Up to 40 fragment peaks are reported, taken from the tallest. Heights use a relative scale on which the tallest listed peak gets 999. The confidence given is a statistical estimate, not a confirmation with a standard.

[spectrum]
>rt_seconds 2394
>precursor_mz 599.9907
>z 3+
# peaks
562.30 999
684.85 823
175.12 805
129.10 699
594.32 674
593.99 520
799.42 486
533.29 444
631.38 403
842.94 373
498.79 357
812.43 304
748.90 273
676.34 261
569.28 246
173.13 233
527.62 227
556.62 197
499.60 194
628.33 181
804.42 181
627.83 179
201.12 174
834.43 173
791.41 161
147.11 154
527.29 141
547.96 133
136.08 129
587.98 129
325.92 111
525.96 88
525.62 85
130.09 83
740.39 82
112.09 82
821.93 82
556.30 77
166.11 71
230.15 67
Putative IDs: {"ISTKNEEPVRSPERR": 0.99}
PTMs: none | Precursor mass error: +0.5 ppm | Matched intensity: 71% | Protein: SWI/SNF complex subunit SMARCC1 (SMARCC1, Q92922) | Species: Homo sapiens | Measured neutral mass: 1796.950 Da
Interpreted peaks: [(112.09, "R-NH3 immonium"), (166.11, "y2++"), (173.13, "a2+"), (175.12, "y1+"), (201.12, "b2+"), (230.15, "internal TK"), (498.79, "y8++"), (499.60, "y12+++"), (527.29, "b5-NH3+"), (533.29, "y13+++"), (562.30, "y14+++"), (593.99, "precursor-H2O+++"), (594.32, "precursor-NH3+++"), (627.83, "y10++"), (628.33, "y10++ isotope"), (676.34, "y11-NH3++"), (684.85, "y11++"), (740.39, "y12-NH3++"), (748.90, "y12++"), (799.42, "y13++"), (812.43, "b14++"), (834.43, "y14-NH3++"), (842.94, "y14++")]

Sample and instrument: The analysed material came from Homo sapiens. Sample details: strain: HCC1143; material: cells; extract: HLA class I bound peptides (immunoprecipitation); method: Q Exactive. Fragmentation was carried out by HCD.